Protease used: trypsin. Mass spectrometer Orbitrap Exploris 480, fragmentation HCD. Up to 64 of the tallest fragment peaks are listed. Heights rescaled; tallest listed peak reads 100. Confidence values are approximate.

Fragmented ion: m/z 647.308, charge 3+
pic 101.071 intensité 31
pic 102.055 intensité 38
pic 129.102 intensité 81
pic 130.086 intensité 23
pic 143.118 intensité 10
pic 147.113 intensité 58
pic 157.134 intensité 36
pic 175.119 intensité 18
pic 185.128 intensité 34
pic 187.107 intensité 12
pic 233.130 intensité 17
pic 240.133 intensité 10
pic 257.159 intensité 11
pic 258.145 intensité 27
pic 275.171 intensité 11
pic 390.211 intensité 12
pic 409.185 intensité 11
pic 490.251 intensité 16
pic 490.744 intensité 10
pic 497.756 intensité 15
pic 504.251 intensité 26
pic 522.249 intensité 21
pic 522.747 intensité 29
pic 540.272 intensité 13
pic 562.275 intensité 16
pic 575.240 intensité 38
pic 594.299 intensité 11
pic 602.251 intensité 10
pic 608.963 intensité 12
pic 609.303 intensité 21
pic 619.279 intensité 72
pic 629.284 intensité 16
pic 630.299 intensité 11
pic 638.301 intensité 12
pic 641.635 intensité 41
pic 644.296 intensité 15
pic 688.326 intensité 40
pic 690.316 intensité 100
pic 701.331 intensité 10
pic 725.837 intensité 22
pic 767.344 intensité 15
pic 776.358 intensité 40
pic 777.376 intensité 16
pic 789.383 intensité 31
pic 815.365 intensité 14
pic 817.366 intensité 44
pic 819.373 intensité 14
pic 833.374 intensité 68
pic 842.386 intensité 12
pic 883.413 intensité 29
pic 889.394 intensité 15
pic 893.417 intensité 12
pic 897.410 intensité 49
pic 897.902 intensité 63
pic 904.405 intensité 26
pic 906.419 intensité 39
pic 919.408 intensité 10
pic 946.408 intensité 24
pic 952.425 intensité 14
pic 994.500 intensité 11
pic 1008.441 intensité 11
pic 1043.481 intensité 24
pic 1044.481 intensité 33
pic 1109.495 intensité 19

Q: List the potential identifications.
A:
1. DRDSTIEEANRYTNQK [99%]

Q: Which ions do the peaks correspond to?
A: Q immonium at 101.07; E immonium at 102.06; y1-H2O at 129.10; y1-NH3 at 130.09; y1 at 147.11; y2-H2O at 257.16; y2-NH3 at 258.15; y2 at 275.17; b7 2+ at 409.19; y8 2+ at 497.76; y9 2+ at 562.28; b5 at 575.24; y15 3+ at 608.96; y15 3+ M+1 at 609.30; p-NH3 3+ at 641.64; b11 2+ at 644.30; b6 at 688.33; b12 2+ at 725.84; b13-H2O 2+ at 767.34; b13 2+ at 776.36; y13 2+ at 777.38; b7 at 817.37; b14 2+ at 833.37; b15 2+ at 897.41; b8 at 946.41; y8 at 994.50